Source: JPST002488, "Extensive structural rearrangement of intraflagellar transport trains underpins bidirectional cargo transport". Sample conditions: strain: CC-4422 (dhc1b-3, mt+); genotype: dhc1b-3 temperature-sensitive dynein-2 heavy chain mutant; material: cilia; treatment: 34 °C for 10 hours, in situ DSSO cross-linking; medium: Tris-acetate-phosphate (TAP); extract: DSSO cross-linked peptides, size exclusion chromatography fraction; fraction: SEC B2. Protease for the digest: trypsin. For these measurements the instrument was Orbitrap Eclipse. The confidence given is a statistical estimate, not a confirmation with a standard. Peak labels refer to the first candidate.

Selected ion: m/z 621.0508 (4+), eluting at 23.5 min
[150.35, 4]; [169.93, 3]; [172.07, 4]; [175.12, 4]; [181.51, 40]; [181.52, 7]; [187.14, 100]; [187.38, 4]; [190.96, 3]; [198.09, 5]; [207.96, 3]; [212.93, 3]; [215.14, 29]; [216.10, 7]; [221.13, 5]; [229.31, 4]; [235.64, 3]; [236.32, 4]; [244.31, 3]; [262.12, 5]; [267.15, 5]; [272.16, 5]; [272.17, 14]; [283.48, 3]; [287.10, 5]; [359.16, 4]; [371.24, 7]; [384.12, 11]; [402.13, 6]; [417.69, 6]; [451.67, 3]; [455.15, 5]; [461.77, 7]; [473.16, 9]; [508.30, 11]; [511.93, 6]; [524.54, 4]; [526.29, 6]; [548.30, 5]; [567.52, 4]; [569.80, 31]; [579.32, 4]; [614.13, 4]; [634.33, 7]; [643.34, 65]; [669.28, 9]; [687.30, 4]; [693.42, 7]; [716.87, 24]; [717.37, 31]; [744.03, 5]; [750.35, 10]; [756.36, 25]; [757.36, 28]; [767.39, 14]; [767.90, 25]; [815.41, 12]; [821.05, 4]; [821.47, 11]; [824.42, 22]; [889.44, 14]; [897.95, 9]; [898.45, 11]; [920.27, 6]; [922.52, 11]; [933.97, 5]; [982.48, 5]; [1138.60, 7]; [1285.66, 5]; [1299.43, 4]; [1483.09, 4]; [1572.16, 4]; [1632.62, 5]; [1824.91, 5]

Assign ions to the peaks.
175.12 [y1 +R]; 272.17 [y2 +P]; 371.24 [y3 +V]; 508.30 [y4 +H]; 693.42 [y6 +GK]; 821.47 [y8 +GA]; 922.52 [y9 +T]; 461.77 [y9^2+]; 526.29 [y10^2+ +E]; 1138.60 [y11 +S]; 569.80 [y11^2+]; 1285.66 [y12 +F]; 643.34 [y12^2+]; 716.87 [y13^2+ +F]; 767.39 [y14^2+ +T]; 511.93 [y14^3+]; 824.42 [y15^2+ +N]; 897.95 [y16^2+ +F]; 756.36 [y22^3+]; 567.52 [y22^4+]; 215.14 [b2 +TI]; 272.16 [b3 +G]; 687.30 [b8]; 634.33 [y12-18^2+]; 815.41 [y15-18^2+]; 889.44 [y16-17^2+]; 669.28 [b8-18]; 187.14 [a2]; 172.07 [internal GGG]; 198.09 [internal NT-18]; 216.10 [internal NT]; 262.12 [internal FN]; 287.10 [internal GGGD]; 359.16 [internal ETGA]; 717.37 [y13^2+ M+1]; 767.90 [y14^2+ M+1]; 898.45 [y16^2+ M+1]

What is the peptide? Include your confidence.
{"TIGGGDDAFNTFFSETGAGKHVPR": "99%"}